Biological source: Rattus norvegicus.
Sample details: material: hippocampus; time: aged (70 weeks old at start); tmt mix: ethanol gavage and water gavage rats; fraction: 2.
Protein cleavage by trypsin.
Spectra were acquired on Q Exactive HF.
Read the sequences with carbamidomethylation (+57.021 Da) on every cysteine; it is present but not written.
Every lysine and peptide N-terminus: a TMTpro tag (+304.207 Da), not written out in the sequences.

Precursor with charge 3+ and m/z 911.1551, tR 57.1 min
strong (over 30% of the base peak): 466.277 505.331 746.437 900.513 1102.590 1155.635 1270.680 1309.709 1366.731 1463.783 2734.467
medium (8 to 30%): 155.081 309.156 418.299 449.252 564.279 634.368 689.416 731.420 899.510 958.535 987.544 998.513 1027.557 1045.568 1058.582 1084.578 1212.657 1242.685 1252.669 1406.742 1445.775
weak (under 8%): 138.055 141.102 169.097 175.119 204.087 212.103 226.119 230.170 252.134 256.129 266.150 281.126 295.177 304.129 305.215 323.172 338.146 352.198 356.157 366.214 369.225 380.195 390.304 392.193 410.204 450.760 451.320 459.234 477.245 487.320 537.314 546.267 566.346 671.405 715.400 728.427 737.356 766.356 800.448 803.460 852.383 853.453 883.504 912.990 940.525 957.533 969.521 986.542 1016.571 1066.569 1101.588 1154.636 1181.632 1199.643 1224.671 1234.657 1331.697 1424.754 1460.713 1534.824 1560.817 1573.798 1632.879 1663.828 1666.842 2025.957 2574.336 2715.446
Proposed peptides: {"ISPSGPGGSGPAPGPGPASPAPPAPPPR": "confident"}
Mods: only the fixed ones; Molecular formula: C116[13C]7H192N32[15N]2O36; Calculated monoisotopic mass: 2730.4414 Da; Error: +0.8 ppm; Explained intensity: 40%; Backbone bonds with an ion: 17 of 27; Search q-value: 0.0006; Taxon: Rattus norvegicus
Labelled peaks: {"y1": 175.119, "int(GPG)": 212.103, "int(GPA)": 226.119, "int(PGP)": 252.134, "int(PAS)": 256.129, "int(PAP)": 266.150, "intact tag": 305.215, "int(PGPG)": 309.156, "int(GPAP)": 323.172, "y3-NH3": 352.198, "int(PGGSG)": 356.157, "y7 2+": 366.214, "y3": 369.225, "a1": 390.304, "int(PGPAS)": 410.204, "b1": 418.299, "y4-NH3": 449.252, "y4": 466.277, "int(PAPGPG)": 477.245, "b2-H2O": 487.320, "b2": 505.331, "y5": 537.314, "y6": 634.368, "b4-H2O": 671.405, "b4": 689.416, "b5-H2O": 728.427, "y7": 731.420, "b5": 746.437, "y9": 899.510, "b7": 900.513, "b8": 957.533, "y10-NH3": 969.521, "y10": 986.542, "b10": 1101.588, "y12": 1154.636, "b13": 1366.731}